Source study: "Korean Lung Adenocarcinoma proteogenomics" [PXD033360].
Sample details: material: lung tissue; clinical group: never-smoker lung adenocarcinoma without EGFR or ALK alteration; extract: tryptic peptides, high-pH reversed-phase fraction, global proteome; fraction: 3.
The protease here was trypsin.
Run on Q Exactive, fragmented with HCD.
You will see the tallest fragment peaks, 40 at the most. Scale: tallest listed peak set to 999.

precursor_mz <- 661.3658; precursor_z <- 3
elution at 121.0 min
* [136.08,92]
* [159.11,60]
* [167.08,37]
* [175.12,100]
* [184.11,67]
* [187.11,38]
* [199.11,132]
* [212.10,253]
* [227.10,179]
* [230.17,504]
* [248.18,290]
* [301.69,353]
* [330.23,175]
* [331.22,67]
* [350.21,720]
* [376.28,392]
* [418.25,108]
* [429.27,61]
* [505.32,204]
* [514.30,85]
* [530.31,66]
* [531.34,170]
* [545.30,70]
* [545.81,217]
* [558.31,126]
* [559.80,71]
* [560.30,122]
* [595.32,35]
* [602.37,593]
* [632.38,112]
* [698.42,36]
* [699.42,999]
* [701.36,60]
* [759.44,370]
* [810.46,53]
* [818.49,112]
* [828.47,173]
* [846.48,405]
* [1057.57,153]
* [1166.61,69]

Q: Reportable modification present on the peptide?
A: Yes, list a TMT 6/10/11-plex tag on the N-terminus and a TMT 6/10/11-plex tag on K14.

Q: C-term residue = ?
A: The residue is lysine (K).

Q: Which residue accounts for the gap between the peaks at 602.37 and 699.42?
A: The spacing comes out at 97.05. That corresponds to proline (P), residue mass 97.05.

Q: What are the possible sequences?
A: (tmt)-TSLEVSPNPEPPEK(tmt) [99%]

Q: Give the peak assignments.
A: 699.42 (y4), 350.21 (y4^2+), 602.37 (y3), 230.17 (whole tag), 846.48 (b6), 376.28 (y1), 759.44 (b5), 301.69 (y3^2+), 212.10 (internal PN), 505.32 (y2), 227.10 (internal PE), 828.47 (y5), 531.34 (b3), 1057.57 (b8), 199.11 (internal PE-CO), 560.30 (y8-NH3^2+), 818.49 (a6), 418.25 (b2), 559.80 (y8-H2O^2+), 184.11 (internal PN-CO), 331.22 (b1), 159.11 (internal VS-CO), 810.46 (y5-H2O), 187.11 (internal VS)

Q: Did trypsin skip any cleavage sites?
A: No missed sites.

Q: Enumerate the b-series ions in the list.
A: b1, b2, b3, b5, b6 and b8.

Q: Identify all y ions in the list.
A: y1, y2, y3, y4 and y5.

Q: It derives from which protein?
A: Bridging integrator 2 (BIN2, Q9UBW5), residues 461 to 474.